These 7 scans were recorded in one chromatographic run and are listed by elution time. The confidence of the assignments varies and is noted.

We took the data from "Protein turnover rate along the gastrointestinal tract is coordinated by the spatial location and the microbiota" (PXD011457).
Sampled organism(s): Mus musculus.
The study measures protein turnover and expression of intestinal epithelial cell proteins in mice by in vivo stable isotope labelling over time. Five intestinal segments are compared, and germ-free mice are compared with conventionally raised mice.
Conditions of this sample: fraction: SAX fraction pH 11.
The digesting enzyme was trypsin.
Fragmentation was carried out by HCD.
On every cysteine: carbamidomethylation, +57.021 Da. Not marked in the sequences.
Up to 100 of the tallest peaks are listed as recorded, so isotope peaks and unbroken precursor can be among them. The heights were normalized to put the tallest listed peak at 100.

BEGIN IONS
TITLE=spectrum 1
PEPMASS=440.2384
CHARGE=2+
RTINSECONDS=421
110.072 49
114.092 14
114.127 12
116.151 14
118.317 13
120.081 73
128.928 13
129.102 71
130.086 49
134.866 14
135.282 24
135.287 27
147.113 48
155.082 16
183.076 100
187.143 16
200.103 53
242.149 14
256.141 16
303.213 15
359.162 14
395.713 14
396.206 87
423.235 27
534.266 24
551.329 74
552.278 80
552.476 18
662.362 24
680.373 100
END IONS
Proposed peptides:
#1 AQETFRK | more likely than not
Marked peaks: {"680.373": "y5", "183.076": "b2-NH3", "396.206": "y6-NH3++", "551.329": "y4", "120.081": "imm F", "129.102": "y1-H2O", "200.103": "b2", "130.086": "y1-NH3", "147.113": "y1", "662.362": "y5-H2O", "534.266": "int(ETFR)", "303.213": "y2", "395.713": "y6-H2O++"}

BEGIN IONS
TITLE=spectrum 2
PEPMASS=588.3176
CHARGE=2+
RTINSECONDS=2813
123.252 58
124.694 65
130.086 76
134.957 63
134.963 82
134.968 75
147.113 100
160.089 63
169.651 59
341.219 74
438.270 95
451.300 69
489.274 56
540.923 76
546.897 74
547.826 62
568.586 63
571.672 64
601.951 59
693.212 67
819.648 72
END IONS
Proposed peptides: no peptide assigned

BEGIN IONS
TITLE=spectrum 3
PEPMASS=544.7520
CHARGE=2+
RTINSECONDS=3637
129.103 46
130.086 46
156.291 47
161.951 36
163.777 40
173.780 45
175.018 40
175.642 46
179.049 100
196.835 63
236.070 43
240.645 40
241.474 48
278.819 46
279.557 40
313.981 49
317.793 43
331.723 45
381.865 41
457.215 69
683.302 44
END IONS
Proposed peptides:
#1 NRADPWLGC | more likely than not
Marked peaks: {"179.049": "y1", "457.215": "b4", "236.070": "y2"}

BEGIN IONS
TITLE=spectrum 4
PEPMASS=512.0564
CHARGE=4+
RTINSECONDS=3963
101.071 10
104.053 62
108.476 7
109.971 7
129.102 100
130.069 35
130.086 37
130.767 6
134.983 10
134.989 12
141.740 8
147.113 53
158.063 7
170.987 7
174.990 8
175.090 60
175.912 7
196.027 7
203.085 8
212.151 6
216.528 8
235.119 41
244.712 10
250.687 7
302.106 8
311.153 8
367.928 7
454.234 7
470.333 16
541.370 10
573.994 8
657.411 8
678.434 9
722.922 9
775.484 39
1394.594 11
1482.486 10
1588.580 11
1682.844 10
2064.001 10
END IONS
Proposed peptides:
#1 MASATRVVQVVKPHAPLIK | highly likely
Monoisotopic mass: 2044.1979 Da
Mass error: -0.7 ppm
Order taken from the database: M1-A2, S3-K12, P16-I18
Marked peaks: {"129.102": "y1-H2O", "104.053": "imm M", "175.090": "a2", "147.113": "y1", "235.119": "int(PH)", "775.484": "y7", "130.086": "y1-NH3", "470.333": "y4", "541.370": "y5", "101.071": "imm Q", "678.434": "y6", "203.085": "b2"}

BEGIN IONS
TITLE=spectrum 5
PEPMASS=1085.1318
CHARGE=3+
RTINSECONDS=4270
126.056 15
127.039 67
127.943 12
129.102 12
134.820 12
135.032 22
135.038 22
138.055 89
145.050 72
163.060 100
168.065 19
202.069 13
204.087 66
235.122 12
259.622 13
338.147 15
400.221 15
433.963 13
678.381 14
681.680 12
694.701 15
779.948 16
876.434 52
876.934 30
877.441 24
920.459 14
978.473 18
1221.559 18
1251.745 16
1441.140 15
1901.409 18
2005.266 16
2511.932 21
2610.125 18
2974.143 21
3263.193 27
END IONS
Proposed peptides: no peptide assigned

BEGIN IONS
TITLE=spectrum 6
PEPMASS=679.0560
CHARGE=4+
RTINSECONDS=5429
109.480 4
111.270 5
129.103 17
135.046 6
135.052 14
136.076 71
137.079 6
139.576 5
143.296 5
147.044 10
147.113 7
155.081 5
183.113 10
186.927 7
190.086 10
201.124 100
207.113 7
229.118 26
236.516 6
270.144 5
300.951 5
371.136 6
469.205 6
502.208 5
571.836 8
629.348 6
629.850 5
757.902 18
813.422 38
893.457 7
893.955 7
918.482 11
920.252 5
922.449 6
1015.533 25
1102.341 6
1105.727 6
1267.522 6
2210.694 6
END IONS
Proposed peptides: unassigned

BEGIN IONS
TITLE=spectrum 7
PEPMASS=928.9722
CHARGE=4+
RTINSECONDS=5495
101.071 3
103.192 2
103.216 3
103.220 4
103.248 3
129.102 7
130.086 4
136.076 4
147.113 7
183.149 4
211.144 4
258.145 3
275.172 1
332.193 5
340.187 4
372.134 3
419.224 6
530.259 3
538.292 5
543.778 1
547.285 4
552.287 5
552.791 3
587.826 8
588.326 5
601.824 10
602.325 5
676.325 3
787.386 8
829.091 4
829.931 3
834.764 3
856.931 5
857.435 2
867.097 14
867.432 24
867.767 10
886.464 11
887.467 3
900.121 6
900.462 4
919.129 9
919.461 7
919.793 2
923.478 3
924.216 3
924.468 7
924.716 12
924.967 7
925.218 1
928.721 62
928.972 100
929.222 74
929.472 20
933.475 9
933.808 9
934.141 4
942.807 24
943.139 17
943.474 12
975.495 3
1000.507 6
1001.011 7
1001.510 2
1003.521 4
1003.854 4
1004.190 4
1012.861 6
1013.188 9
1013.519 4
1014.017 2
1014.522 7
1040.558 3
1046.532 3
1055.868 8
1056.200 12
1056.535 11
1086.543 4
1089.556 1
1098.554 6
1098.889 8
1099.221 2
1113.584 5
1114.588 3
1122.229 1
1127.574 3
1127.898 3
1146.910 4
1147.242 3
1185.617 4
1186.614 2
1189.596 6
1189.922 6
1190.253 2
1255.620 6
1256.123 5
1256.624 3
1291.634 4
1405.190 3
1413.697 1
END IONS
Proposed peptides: no peptide assigned